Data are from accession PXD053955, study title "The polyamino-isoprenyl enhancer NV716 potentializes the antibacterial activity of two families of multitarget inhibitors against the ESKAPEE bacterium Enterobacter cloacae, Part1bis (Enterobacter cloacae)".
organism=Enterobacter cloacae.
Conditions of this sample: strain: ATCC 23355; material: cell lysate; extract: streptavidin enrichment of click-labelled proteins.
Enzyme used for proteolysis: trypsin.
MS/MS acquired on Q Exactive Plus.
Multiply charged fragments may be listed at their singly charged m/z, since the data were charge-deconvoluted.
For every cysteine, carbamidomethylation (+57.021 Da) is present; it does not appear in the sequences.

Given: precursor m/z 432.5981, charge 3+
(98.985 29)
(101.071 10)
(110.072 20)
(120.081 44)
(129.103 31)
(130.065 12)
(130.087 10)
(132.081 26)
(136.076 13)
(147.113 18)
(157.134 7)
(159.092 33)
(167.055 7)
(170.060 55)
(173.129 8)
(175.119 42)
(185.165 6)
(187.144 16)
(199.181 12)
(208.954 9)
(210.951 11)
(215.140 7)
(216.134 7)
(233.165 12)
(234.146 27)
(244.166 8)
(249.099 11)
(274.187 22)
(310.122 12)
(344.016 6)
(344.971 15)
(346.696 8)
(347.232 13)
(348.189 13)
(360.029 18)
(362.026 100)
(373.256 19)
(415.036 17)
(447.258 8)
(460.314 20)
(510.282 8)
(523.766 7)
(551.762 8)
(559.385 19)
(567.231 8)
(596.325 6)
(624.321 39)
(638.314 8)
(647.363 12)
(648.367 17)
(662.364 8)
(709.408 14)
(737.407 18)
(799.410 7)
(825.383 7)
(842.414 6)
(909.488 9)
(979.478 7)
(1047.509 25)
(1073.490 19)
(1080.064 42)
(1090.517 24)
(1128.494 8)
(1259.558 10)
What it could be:
- GARPQNLVLLSK, 99%
Modified residues: none | Molecular formula: C57H102N18O16 | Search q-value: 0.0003 | From protein: ATP-dependent DNA helicase Rep (rep, A0A0X6PTY5) | Protein positions: 252-263 | Neutral mass: 1294.772 Da | Stretches of unproven order: G1-Q5
Labelled peaks:
  101.07 a2
  129.10 y1-H2O
  130.09 y1-NH3
  147.11 y1
  216.13 y2-H2O
  234.15 y2
  347.23 y3
  460.31 y4
  510.28 b5
  559.39 y5
  596.33 a6
  624.32 b6
  737.41 b7